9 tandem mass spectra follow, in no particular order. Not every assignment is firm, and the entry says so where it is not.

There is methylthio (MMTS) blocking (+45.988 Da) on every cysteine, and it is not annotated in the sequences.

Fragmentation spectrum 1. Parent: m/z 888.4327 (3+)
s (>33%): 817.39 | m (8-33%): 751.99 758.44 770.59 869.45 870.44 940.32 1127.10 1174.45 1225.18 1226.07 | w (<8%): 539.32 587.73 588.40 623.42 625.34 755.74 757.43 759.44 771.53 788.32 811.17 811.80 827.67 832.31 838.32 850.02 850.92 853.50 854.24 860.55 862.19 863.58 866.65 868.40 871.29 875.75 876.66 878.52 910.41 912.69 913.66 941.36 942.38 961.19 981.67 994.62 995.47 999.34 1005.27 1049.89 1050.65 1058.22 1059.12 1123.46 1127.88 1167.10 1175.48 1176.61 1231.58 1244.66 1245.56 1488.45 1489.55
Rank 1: NVPVHQYVADFFAPHPVYSGFDR selected as M+1
Reliability: 99%
Other contenders: none in contention
Labelled peaks:
940.32: y(8)
1174.45: y(10)
1245.56: y(11)
623.42: y(11)(2+)
770.59: y(13)(2+)
994.62: y(17)(2+)
1127.10: y(19)(2+)
751.99: y(19)(3+)
1225.18: y(21)(2+)
817.39: y(21)(3+)
838.32: b(7)
1123.46: b(10)
910.41: b(16)(2+)
1244.66: b(22)(2+)
941.36: y(8) isotope
1175.48: y(10) isotope

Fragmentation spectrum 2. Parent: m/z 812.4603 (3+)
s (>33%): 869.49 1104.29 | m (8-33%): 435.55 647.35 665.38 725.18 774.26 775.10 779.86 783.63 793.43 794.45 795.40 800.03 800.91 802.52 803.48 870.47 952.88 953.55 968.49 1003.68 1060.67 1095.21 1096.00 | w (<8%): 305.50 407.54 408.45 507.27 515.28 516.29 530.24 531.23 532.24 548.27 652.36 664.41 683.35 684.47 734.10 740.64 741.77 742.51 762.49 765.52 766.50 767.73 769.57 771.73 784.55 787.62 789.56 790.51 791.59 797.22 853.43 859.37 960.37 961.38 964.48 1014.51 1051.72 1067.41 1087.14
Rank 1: NLSNTPILVDGKDVVPEVNAVLK selected as M+1
Reliability: 95%
Other contenders: none in contention
Labelled peaks:
869.49: y(8)
435.55: y(8)(2+)
968.49: y(9)
953.55: y(18)(2+)
1003.68: y(19)(2+)
1060.67: y(20)(2+)
1104.29: y(21)(2+)
530.24: b(5)
853.43: b(8)
783.63: b(15)(2+)
1095.21: y(21)-18(2+)
774.26: y(22)(3+) or b(15)-18(2+)
870.47: y(8) isotope

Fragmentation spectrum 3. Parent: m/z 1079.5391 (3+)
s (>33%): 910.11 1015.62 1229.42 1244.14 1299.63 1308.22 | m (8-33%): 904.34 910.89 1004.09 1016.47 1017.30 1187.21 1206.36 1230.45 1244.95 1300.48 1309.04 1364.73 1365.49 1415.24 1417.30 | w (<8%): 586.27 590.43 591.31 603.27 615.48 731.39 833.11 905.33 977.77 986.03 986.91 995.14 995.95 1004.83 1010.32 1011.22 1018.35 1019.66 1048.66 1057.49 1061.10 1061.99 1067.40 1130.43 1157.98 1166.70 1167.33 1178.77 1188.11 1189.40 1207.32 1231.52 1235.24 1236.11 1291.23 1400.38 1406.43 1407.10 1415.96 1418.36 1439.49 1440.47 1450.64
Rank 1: STFATIQNNNDPNPGPKPIPDLPESTDLSR selected as M+1
Reliability: 99%
Other contenders: none in contention
Labelled peaks:
904.34: y(8)
1229.42: y(11)
1439.49: y(13)
1015.62: y(19)(2+)
1187.21: y(22)(2+)
1244.14: y(23)(2+)
1308.22: y(24)(2+)
1415.24: y(26)(2+)
1450.64: y(27)(2+)
1206.36: b(11)
1417.30: b(13)
1004.09: b(19)(2+)
1189.40: b(11)-17
910.11: y(17)(2+) or y(25)(3+)
1364.73: y(25)(2+) or b(26)-18(2+)
905.33: y(8) isotope
1207.32: b(11) isotope
1230.45: y(11) isotope
1418.36: b(13) isotope
1440.47: y(13) isotope

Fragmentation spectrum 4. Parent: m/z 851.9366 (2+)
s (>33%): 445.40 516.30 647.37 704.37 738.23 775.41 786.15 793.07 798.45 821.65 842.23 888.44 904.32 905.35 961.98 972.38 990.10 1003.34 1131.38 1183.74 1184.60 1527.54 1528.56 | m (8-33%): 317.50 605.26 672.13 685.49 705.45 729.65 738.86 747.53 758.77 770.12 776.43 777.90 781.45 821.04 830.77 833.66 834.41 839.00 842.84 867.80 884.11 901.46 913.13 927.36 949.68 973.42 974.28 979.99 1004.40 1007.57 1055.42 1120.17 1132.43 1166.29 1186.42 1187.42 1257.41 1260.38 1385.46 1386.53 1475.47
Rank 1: IISQEQVEQMAQAAR selected as M+1
Reliability: 99%
Other contenders: none in contention
Labelled peaks:
445.40: y(4)
516.30: y(5)
647.37: y(6)
775.41: y(7)
904.32: y(8)
1003.34: y(9)
1131.38: y(10)
1260.38: y(11)
1475.47: y(13)
738.23: y(13)(2+)
798.45: b(7)
927.36: b(8)
1055.42: b(9)
1186.42: b(10)
1257.41: b(11)
1385.46: b(12)
1527.54: b(14)
781.45: b(7)-17
842.23: p-18(2+)
776.43: y(7) isotope
905.35: y(8) isotope
1004.40: y(9) isotope
1132.43: y(10) isotope
1187.42: b(10) isotope
1386.53: b(12) isotope
1528.56: b(14) isotope

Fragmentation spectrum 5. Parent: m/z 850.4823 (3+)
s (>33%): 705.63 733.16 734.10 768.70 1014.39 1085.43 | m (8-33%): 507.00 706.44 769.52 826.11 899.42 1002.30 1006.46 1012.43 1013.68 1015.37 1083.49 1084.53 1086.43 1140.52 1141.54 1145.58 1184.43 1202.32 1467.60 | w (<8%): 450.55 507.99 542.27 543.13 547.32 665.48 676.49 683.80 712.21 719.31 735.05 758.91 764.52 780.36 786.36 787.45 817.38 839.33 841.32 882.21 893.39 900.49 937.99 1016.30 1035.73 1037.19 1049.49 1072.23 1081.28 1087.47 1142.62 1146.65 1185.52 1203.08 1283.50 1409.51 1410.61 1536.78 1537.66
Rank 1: unidentified

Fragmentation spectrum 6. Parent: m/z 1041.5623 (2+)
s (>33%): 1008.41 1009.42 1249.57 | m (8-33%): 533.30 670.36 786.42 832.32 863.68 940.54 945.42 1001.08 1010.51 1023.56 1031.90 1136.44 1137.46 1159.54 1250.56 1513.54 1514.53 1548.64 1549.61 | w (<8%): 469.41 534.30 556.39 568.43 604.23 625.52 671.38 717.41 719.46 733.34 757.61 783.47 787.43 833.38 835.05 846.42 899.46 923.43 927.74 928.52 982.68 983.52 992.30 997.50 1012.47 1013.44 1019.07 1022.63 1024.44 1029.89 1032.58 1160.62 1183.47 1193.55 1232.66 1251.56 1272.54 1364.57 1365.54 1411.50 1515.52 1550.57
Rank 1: ILELVCDIKPQLHPNFR selected as M+1
Reliability: 99%
Other contenders: none in contention
Labelled peaks:
533.30: y(4)
670.36: y(5)
783.47: y(6)
1008.41: y(8)
1136.44: y(9)
1249.57: y(10)
1364.57: y(11)
1513.54: y(12)
863.68: y(14)(2+)
568.43: b(5)
717.41: b(6)
832.32: b(7)
945.42: b(8)
1411.50: b(12)
1548.64: b(13)
1232.66: y(10)-17
1031.90: p-18(2+)
534.30: y(4) isotope
671.38: y(5) isotope
833.38: b(7) isotope
1009.42: y(8) isotope
1137.46: y(9) isotope
1250.56: y(10) isotope
1365.54: y(11) isotope
1514.53: y(12) isotope
1549.61: b(13) isotope

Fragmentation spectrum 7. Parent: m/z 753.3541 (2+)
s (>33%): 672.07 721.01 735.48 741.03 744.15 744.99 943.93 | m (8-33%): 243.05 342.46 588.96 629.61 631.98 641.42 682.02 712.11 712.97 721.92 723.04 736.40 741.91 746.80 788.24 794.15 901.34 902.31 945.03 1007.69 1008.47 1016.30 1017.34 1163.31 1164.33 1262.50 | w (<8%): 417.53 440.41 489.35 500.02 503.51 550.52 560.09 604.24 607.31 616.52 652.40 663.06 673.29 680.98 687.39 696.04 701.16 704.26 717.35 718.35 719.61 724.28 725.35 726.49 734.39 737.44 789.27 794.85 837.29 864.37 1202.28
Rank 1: NQVFDIM(ox)SNHQR selected as M+1
Reliability: 99%
Other contenders: none in contention
Labelled peaks:
641.42: y(5)
788.24: y(6)
901.34: y(7)
1016.30: y(8)
1163.31: y(9)
1262.50: y(10)
631.98: y(10)(2+)
696.04: y(11)(2+)
243.05: b(2)
489.35: b(4)
604.24: b(5)
717.35: b(6)
864.37: b(7)
1202.28: b(10)
744.15: p-18(2+)
789.27: y(6) isotope
902.31: y(7) isotope
1017.34: y(8) isotope
1164.33: y(9) isotope

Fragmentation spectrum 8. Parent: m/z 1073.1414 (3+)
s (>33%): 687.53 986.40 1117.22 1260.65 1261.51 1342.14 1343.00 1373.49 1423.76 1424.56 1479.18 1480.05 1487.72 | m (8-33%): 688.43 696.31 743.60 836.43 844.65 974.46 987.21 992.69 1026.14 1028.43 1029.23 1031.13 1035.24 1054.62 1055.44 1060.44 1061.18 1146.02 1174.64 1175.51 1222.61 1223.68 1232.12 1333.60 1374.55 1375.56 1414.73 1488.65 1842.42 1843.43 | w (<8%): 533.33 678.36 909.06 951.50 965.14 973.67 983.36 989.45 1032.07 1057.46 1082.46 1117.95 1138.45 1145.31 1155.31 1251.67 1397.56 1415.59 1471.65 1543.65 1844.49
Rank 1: IQQYYGDDGDDEEGSGIPGHMDLSTFIQK selected as M+2
Reliability: 98%
Other contenders: none in contention
Labelled peaks:
836.43: y(7)
951.50: y(8)
1082.46: y(9)
1373.49: y(12)
687.53: y(12)(2+)
1543.65: y(14)
844.65: y(16)(2+)
909.06: y(17)(2+)
973.67: y(18)(2+)
1031.13: y(19)(2+)
1117.22: y(21)(2+)
1174.64: y(22)(2+)
1232.12: y(23)(2+)
1260.65: y(24)(2+)
1342.14: y(25)(2+)
1423.76: y(26)(2+)
1487.72: y(27)(2+)
533.33: b(4)
696.31: b(5)
983.36: b(8)
1155.31: b(10)
1251.67: y(24)-18(2+)
678.36: b(5)-18
1138.45: b(10)-17
1414.73: b(26)(2+) or y(26)-18(2+)
1374.55: y(12) isotope

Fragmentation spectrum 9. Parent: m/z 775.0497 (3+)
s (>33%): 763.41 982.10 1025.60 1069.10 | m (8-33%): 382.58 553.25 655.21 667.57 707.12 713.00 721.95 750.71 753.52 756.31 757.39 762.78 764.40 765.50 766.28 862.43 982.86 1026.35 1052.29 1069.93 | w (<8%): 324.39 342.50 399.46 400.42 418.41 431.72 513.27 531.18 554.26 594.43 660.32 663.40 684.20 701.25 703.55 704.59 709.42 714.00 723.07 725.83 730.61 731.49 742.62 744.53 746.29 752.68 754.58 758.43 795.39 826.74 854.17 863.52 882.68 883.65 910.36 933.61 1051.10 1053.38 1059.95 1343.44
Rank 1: GQSSPTGGLEGESSSVVPIPGSHR selected as M+1
Reliability: 90%
Other contenders: none in contention
Labelled peaks:
553.25: y(5)
763.41: y(7)
382.58: y(7)(2+)
862.43: y(8)
431.72: y(8)(2+)
933.61: y(19)(2+)
982.10: y(20)(2+)
1025.60: y(21)(2+)
1069.10: y(22)(2+)
713.00: y(22)(3+)
594.43: b(13)(2+)
667.57: y(13)-18(2+)
707.12: y(22)-18(3+)
721.95: b(16)-18(2+)
757.39: a(9)
655.21: b(8)-17 or y(20)(3+)
554.26: y(5) isotope
764.40: y(7) isotope
863.52: y(8) isotope

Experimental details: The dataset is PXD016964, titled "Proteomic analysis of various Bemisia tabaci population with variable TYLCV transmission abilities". In terms of species, the sample is from Bemisia tabaci. Experimental condition: material: whole adult insects; medium: cotton seedlings. The proteins underwent trypsin digestion. Instrument used: LTQ Orbitrap Velos. Fragment masses are of low resolution, good to about 0.5 m/z.